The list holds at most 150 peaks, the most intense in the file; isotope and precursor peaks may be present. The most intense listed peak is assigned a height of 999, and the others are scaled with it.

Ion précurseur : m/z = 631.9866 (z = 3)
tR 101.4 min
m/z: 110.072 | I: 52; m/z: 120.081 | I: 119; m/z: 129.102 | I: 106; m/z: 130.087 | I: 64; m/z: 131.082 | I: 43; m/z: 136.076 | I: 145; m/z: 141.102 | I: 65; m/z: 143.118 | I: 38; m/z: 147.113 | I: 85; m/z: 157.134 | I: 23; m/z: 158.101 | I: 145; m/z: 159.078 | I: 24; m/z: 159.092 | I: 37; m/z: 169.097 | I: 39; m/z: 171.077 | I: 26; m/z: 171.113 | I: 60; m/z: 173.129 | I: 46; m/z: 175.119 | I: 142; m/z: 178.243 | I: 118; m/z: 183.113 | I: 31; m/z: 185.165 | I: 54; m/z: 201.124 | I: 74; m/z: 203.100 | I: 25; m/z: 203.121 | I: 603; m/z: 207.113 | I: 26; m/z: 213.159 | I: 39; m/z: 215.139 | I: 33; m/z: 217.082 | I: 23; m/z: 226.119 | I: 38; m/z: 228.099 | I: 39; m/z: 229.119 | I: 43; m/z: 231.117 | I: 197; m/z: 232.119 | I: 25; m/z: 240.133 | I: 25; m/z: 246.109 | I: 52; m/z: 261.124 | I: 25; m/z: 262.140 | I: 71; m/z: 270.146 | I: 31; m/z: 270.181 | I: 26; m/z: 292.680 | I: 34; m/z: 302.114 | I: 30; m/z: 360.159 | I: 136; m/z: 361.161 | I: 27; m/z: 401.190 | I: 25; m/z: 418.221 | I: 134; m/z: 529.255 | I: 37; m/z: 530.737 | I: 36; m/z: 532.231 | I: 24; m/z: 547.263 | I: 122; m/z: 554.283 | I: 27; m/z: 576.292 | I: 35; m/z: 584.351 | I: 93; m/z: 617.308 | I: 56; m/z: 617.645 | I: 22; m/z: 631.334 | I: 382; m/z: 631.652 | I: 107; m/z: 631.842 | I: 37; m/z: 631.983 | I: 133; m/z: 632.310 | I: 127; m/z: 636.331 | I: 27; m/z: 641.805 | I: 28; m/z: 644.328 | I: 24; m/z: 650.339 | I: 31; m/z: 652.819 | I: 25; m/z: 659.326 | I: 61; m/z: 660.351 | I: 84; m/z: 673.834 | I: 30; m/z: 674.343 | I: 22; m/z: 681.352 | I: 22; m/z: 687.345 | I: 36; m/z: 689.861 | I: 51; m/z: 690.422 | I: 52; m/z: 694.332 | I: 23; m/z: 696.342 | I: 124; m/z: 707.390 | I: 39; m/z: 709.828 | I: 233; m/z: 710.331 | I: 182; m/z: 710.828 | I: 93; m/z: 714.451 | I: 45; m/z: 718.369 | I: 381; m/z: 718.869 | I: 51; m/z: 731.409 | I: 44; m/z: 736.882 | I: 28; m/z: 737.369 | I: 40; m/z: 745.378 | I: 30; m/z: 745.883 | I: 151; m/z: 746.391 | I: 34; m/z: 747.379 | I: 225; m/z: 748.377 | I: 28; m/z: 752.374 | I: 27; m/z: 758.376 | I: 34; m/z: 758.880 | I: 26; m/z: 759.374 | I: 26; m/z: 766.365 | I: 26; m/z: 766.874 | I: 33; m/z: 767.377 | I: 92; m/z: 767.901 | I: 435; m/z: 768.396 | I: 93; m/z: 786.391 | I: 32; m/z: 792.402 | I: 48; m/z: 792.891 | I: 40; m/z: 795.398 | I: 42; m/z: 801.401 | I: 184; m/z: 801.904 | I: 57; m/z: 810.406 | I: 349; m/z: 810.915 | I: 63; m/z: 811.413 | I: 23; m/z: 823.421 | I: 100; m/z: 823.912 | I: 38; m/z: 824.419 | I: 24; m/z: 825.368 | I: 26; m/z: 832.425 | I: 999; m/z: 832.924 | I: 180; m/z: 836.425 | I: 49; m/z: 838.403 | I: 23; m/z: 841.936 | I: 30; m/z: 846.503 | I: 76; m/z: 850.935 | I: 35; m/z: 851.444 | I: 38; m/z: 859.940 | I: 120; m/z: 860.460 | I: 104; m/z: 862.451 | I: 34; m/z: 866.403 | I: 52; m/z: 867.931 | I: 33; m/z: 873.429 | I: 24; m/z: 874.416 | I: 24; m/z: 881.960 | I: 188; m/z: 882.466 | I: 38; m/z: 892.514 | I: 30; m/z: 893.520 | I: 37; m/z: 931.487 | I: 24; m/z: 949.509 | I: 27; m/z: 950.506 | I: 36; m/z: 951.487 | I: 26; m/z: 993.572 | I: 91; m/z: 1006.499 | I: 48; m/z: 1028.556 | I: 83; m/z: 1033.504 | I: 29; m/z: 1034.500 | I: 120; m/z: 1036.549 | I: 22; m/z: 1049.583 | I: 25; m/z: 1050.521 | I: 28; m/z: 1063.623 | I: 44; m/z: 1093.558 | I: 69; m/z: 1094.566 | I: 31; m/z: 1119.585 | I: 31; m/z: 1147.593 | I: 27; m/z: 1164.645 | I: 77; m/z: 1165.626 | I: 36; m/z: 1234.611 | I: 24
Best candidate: not identified

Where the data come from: Species: Moorella thermoacetica ATCC 39073. Sample conditions: strain: ATCC 39073. Enzyme: trypsin. Spectra were recorded on Orbitrap Fusion Lumos using HCD fragmentation.